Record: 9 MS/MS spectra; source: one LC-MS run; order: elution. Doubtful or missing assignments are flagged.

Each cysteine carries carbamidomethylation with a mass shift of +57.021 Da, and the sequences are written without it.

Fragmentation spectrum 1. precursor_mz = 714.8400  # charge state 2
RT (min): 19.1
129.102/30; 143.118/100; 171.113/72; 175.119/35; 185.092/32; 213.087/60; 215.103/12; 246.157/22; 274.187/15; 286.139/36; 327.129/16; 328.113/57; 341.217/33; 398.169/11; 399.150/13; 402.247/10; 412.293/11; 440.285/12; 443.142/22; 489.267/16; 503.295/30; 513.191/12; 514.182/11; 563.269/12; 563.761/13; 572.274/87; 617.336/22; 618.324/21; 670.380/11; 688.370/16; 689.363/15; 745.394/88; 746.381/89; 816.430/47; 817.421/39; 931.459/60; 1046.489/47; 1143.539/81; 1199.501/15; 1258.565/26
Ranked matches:
1. AVDPDN[+0.9840]AGANTQVR - probable
2. AVDPDNAGAN[+0.9840]TQVR - unlikely
The fragments leave the site open.
Formula: C57H93N19O24
Peak identities for the first candidate: 143.118 is a2 | 171.113 is b2 | 175.119 is y1 | 185.092 is internal DP-CO | 213.087 is internal DP | 215.103 is internal VD | 274.187 is y2 | 286.139 is b3 | 328.113 is internal DPD | 399.150 is internal PDN[+0.9840]A | 402.247 is y3 | 443.142 is internal DPDN[+0.9840] | 503.295 is y4 | 563.269 is y11-H2O^2+ | 563.761 is y11-NH3^2+ | 572.274 is y11^2+ | 617.336 is y5 | 688.370 is y6 | 745.394 is y7 | 816.430 is y8 | 931.459 is y9 | 1046.489 is y10 | 1143.539 is y11 | 1258.565 is y12

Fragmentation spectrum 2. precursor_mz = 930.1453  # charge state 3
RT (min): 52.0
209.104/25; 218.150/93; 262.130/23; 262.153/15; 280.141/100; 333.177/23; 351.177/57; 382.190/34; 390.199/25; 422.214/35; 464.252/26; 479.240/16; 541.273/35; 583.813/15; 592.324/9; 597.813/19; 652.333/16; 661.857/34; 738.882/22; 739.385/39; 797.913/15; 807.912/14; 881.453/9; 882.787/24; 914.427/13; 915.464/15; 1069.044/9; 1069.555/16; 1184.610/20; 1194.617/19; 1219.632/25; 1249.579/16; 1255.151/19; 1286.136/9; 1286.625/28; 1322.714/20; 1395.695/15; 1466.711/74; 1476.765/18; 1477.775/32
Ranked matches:
1. AAHAAGLTHHNIKPENVLFDVYGN[+0.9840]AK - confident
Formula: C125H190N36O37
Peak identities: 209.104 is internal AH | 218.150 is y2 | 262.130 is b3-H2O | 280.141 is b3 | 333.177 is y3 | 351.177 is b4 | 390.199 is y4 | 422.214 is b5 | 479.240 is b6 | 541.273 is b11^2+ | 592.324 is b7 | 597.813 is b12^2+ | 652.333 is y6 | 661.857 is b13^2+ | 797.913 is y14^2+ | 881.453 is b17^2+ | 882.787 is y24^3+ | 914.427 is y8 | 1069.044 is b20^2+ | 1194.617 is b12 | 1219.632 is y22^2+ | 1255.151 is y23^2+ | 1286.136 is b24^2+ | 1322.714 is b13 | 1466.711 is y13

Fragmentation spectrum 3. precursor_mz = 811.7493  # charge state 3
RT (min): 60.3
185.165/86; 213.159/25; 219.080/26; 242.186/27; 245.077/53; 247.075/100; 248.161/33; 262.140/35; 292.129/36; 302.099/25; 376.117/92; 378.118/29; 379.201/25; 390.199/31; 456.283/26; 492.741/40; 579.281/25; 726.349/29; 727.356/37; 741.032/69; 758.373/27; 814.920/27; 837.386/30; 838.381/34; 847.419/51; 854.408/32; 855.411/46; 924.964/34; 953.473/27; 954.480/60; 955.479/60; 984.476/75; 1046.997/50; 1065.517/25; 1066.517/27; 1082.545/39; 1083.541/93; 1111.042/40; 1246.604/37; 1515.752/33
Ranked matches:
1. VLKDEGYIGEFVVHEQTVQN[+0.9840]K - confident
Formula: C109H169N27O36
Peak identities: 185.165 is a2 | 213.159 is b2 | 242.186 is internal LK | 245.077 is internal DE | 262.140 is y2 | 302.099 is internal DEG | 390.199 is y3 | 456.283 is b4 | 492.741 is y8^2+ | 741.032 is y19^3+ | 758.373 is y13^2+ | 814.920 is y14^2+ | 847.419 is y7 | 924.964 is y16^2+ | 984.476 is y8 | 1046.997 is y18^2+ | 1066.517 is y9-NH3 | 1083.541 is y9 | 1111.042 is y19^2+ | 1515.752 is y13

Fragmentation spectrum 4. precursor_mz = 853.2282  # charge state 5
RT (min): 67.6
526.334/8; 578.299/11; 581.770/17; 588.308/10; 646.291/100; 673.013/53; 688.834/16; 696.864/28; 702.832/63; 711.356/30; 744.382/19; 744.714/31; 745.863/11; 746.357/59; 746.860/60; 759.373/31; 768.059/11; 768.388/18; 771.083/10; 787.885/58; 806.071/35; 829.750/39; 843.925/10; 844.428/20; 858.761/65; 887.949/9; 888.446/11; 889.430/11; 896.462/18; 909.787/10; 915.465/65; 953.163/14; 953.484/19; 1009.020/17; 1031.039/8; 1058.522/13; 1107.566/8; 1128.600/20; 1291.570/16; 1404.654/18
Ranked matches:
1. LCHELHVSADELLGLSANAVN[+0.9840]GGARPGEPPTSPQERPEVR selected as M+1 - likely
2. LCHELHVSADELLGLSAN[+0.9840]AVNGGARPGEPPTSPQERPEVR selected as M+1 - unlikely
Peak identities for the first candidate: 581.770 is b10^2+ | 646.291 is b11^2+ | 673.013 is y19^3+ | 696.864 is y12^2+ | 702.832 is b12^2+ | 711.356 is y20^3+ | 744.382 is y21^3+ | 744.714 is y21^3+ iso1 | 759.373 is b13^2+ | 768.059 is y22^3+ | 768.388 is y22^3+ iso1 | 787.885 is b14^2+ | 806.071 is y23^3+ | 829.750 is y24^3+ | 844.428 is b15^2+ | 858.761 is y25^3+ | 887.949 is b16^2+ | 888.446 is b16^2+ iso1 | 889.430 is b7 | 896.462 is y26^3+ | 915.465 is y27^3+ | 953.163 is y28^3+ | 1009.020 is y19^2+ | 1107.566 is y21-NH3^2+ | 1291.570 is b11 | 1404.654 is b12

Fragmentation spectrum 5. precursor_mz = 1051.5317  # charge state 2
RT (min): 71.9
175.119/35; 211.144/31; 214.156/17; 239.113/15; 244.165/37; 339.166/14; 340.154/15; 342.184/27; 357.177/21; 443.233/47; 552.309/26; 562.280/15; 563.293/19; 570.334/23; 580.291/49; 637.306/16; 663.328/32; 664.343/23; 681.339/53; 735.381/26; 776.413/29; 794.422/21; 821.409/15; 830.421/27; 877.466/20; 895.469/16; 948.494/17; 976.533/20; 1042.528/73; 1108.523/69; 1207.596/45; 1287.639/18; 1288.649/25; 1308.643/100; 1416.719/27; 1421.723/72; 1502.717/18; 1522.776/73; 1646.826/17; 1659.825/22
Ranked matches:
1. QLDVTEN[+0.9840]TLTDEGQSLLPK - possible
Peak identities: 214.156 is a2 | 244.165 is y2 | 339.166 is b3-H2O | 340.154 is b3-NH3 | 357.177 is b3 | 1042.528 is prec-H2O^2+ | 1416.719 is y13 | 1646.826 is y15

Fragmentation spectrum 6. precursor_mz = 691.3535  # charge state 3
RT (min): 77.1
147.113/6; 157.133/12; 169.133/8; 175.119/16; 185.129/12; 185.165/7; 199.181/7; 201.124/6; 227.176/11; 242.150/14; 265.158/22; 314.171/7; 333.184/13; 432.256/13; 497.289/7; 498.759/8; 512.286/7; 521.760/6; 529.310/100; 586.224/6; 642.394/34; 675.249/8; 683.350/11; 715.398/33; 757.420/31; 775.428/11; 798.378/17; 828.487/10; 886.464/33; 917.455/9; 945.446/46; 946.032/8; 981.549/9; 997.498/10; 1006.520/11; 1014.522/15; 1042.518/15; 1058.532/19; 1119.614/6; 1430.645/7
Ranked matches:
1. VLFHGEN[+0.9840]FLQEDLPVGTR - confident
Formula: C94H142N24O29
Peak identities: 175.119 is y1 | 185.165 is a2 | 242.150 is internal LQ | 265.158 is y5^2+ | 333.184 is y3 | 432.256 is y4 | 497.289 is b4 | 498.759 is y9-H2O^2+ | 512.286 is y5-NH3 | 529.310 is y5 | 642.394 is y6 | 683.350 is b6 | 757.420 is y7 | 798.378 is b7 | 886.464 is y8 | 917.455 is a8 | 945.446 is b8 | 997.498 is y9-NH3 | 1014.522 is y9 | 1058.532 is b9

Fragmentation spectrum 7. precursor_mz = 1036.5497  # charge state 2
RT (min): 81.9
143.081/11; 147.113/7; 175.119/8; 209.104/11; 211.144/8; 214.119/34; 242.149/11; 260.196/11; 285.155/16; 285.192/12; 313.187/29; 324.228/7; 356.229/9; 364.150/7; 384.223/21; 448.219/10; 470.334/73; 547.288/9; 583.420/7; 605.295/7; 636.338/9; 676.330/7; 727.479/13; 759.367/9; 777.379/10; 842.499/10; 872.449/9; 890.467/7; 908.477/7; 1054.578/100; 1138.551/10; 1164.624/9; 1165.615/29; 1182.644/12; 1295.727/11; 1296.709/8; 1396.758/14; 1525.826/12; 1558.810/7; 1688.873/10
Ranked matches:
1. AAAVAYETLQPDDGSLPLLK - confident
Formula: C93H150N22O31
Peak identities: 143.081 is b2 | 147.113 is y1 | 211.144 is internal LP | 214.119 is b3 | 242.149 is internal LQ | 260.196 is y2 | 285.192 is a4 | 313.187 is b4 | 324.228 is internal LPL | 356.229 is a5 | 364.150 is internal AYE | 384.223 is b5 | 470.334 is y4 | 547.288 is b6 | 583.420 is y5 | 676.330 is b7 | 727.479 is y7 | 759.367 is b8-H2O | 777.379 is b8 | 842.499 is y8 | 872.449 is b9-H2O | 890.467 is b9 | 1054.578 is y10 | 1164.624 is y11-H2O | 1165.615 is y11-NH3 | 1182.644 is y11 | 1295.727 is y12 | 1396.758 is y13 | 1525.826 is y14 | 1688.873 is y15

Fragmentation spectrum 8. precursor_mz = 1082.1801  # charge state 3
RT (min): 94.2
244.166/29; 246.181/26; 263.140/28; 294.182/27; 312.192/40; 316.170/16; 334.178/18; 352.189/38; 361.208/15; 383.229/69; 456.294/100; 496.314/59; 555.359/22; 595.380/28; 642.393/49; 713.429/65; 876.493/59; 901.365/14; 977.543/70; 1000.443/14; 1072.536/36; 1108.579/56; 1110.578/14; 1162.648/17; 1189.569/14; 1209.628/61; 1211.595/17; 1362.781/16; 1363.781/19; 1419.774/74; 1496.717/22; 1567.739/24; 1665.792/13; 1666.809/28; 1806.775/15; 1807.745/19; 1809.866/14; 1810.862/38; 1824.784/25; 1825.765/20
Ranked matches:
1. MALFYLHNQADN[+0.9840]GTSCPLTMTYASVPALR selected as M+1 - probable
Formula: C142H219N37O44S3
Peak identities: 294.182 is internal PLT-H2O | 312.192 is internal PLT | 316.170 is b3 | 456.294 is y4 | 555.359 is y5 | 642.393 is y6 | 713.429 is y7 | 876.493 is y8 | 977.543 is y9 | 1108.579 is y10 | 1189.569 is b10 | 1209.628 is y11 | 1419.774 is y13 | 1666.809 is y15 | 1806.775 is b16-H2O | 1807.745 is b16-NH3 | 1824.784 is b16

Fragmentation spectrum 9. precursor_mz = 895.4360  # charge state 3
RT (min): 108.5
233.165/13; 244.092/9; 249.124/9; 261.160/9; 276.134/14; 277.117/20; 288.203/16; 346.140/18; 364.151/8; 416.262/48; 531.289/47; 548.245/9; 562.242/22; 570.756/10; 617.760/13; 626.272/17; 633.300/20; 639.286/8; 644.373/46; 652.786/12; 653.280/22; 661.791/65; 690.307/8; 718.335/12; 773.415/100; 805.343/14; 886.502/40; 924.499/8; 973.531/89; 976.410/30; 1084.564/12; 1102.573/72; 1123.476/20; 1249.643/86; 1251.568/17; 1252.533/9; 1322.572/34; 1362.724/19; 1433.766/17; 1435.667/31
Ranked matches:
1. KGNEGFGN[+0.9840]GNFQALFESIELDQIR - probable
Formula: C118H178N32O40
Peak identities: 233.165 is internal LF-CO | 244.092 is internal NE | 249.124 is internal FE-CO | 261.160 is internal LF | 276.134 is internal FQ | 277.117 is internal FE | 288.203 is y2 | 346.140 is internal FES-H2O | 364.151 is internal FES | 416.262 is y3 | 531.289 is y4 | 562.242 is b11^2+ | 617.760 is b12-NH3^2+ | 626.272 is b12^2+ | 633.300 is b6 | 644.373 is y5 | 652.786 is b13-H2O^2+ | 653.280 is b13-NH3^2+ | 661.791 is b13^2+ | 718.335 is b14^2+ | 773.415 is y6 | 805.343 is b8 | 886.502 is y7 | 973.531 is y8 | 976.410 is b10 | 1084.564 is y9-H2O | 1102.573 is y9 | 1123.476 is b11 | 1249.643 is y10 | 1322.572 is b13 | 1362.724 is y11 | 1433.766 is y12 | 1435.667 is b14

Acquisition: Taxonomy: Myxococcus xanthus DK 1622. Cells lysed in 2% SLS at 95 °C, reduced (TCEP), alkylated (iodoacetamide), acetone precipitated, trypsin digested, C18 desalted; nanoLC C18 120 min gradient on Q Exactive Plus, data-dependent MS/MS, label-free quantification (iBAQ). The sample: strain: DK1622 derivative. enzyme=trypsin.